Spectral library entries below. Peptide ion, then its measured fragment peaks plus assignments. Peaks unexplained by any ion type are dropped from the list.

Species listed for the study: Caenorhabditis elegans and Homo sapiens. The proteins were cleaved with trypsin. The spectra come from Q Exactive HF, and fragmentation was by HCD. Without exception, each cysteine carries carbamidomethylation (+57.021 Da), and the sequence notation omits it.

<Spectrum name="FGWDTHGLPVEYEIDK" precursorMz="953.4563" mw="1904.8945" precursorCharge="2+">
<peak_mz>136.076 147.113 159.092 169.133 197.128 201.123 211.108 211.144 217.081 229.118 239.114 262.140 268.165 293.113 326.171 375.225 409.217 504.267 618.278 620.294 650.335 667.327 700.853 716.316 744.304 801.338 886.419 914.417 944.455 992.492 1110.533 1162.595 1239.577 1299.642 1531.683 1759.772</peak_mz>
<i>83 62 56 19 31 40 15 11 14 18 16 70 14 20 25 42 15 22 24 11 18 25 14 21 25 26 29 88 16 100 23 41 36 25 33 13</i>
<ann>"Y immonium" "y1" "W immonium" "int(PV-CO)" "int(PV)" "int(VE-CO)" "int(VE-H2O)" "int(LP)" "int(DT)" "int(VE)" "int(TH)" "y2" "int(GLP)" "int(EY)" "int(PVE)" "y3" "int(THGL)" "y4" "int(PVEYE)" "b11(2+)" "y11(2+)" "y5" "y12(2+)" "a6" "b6" "b7" "a8" "b8" "precursor-H2O(2+)" "y8" "b10" "y10" "b11" "y11" "b13" "b15"</ann>
</Spectrum>
ID confidence: 99%

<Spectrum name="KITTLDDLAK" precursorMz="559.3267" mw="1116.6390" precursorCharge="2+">
<peak_mz>84.081 86.097 88.040 101.108 129.102 130.086 147.113 200.139 201.123 218.150 331.234 446.258 674.368 775.426 787.412 876.467 989.551</peak_mz>
<i>28 100 4 3 50 9 17 5 11 9 3 3 2 3 2 12 4</i>
<ann>"K-NH3 immonium" "L/I immonium" "D immonium" "a1" "y1-H2O" "y1-NH3" "y1" "y2-H2O" "y2-NH3" "y2" "y3" "y4" "y6" "y7" "b7" "y8" "y9"</ann>
</Spectrum>
ID confidence: 99%

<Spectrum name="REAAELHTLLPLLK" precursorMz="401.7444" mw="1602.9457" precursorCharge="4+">
<peak_mz>129.102 130.086 147.113 235.671 242.186 260.197 286.150 324.229 329.194 357.187 373.279 404.208 428.226 445.728 454.733 470.334 502.270 511.275 557.268 670.354</peak_mz>
<i>41 29 52 30 6 51 14 7 12 23 19 44 7 100 62 36 15 9 20 34</i>
<ann>"y1-H2O" "y1-NH3" "y1" "y4(2+)" "y2-H2O" "y2" "b2" "int(LLP)" "a3" "b3" "y3" "b7(2+)" "b4" "b8-H2O(2+)" "b8(2+)" "y4" "b9-H2O(2+)" "b9(2+)" "b5" "b6"</ann>
</Spectrum>
ID confidence: 99%

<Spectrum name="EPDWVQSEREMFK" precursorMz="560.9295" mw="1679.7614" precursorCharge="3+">
<peak_mz>120.081 129.102 130.087 147.113 159.092 199.108 209.092 213.088 228.134 269.126 274.119 294.181 302.113 324.120 463.724 518.749 519.240 527.754 577.289 670.327 727.843 926.441 1037.480 1054.498 1153.558</peak_mz>
<i>94 65 42 71 100 8 85 8 16 9 51 26 47 12 29 20 42 41 63 17 21 44 12 27 15</i>
<ann>"F immonium" "y1-H2O" "y1-NH3" "y1" "W immonium" "a2" "b2-H2O" "int(PD)" "int(VQ)" "y4-NH3(2+)" "int(DW-CO)" "y2" "int(DW)" "b3-H2O" "y7(2+)" "y8-H2O(2+)" "y8-NH3(2+)" "y8(2+)" "y9(2+)" "y10(2+)" "y11(2+)" "y7" "y8-NH3" "y8" "y9"</ann>
</Spectrum>
ID confidence: 99%